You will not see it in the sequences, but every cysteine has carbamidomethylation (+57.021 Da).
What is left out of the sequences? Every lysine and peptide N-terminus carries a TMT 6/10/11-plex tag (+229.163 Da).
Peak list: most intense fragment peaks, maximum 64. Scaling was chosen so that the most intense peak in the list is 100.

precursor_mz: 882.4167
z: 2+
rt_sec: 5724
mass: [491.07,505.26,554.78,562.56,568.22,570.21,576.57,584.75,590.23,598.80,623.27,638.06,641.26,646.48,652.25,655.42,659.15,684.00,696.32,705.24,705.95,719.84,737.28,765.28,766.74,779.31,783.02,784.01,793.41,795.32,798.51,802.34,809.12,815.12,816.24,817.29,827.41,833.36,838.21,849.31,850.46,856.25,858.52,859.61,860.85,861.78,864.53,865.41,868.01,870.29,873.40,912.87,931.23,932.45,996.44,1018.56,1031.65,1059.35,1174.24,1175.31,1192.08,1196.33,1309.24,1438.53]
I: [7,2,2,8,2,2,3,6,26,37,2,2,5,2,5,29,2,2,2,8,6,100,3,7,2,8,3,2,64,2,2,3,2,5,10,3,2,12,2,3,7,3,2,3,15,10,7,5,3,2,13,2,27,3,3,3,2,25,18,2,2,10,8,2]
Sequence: FNVPEDQHLEFC (0.99)
Modified residues: only the fixed ones
Formula: C76[13C]4H115N18[15N]O24S
Calculated monoisotopic mass: 1762.8188 Da
Error: +0.0 ppm
Share of listed intensity explained: 70%
Protein: 2-acylglycerol O-acyltransferase 2 (Mogat2, Q80W94)
Residues: 323-334
Species: Mus musculus
Observed mass: 1762.819 Da
Order not fixed by the main ion series: F1-N2, P4-E5
Assignments: 705.24 (y5); 833.36 (y6); 1174.24 (y9); 491.07 (b2); 590.23 (b3); 816.24 (b5); 931.23 (b6); 1059.35 (b7); 1196.33 (b8); 598.80 (b8^2); 655.42 (b9^2); 1438.53 (b10); 719.84 (b10^2); 793.41 (b11^2); 815.12 (y6-H2O); 659.15 (a4); 873.40 (parent-H2O^2); 817.29 (b5 iso1); 1175.31 (y9 iso1)

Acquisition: Source species: Mus musculus. Gnotobiotic mice were colonized with a bacterial consortium, a fungal consortium, both, or kept germ-free to study how gut fungi change the host proteome. Jejunal tissue was analysed with TMT 6-plex labelling, with several samples mixed in each run. Recorded for this sample: material: jejunal tissue. Cleavage enzyme: trypsin. Data were collected with CID fragmentation on Orbitrap Fusion Lumos. Low-resolution MS/MS; allow 0.5 m/z on fragment masses.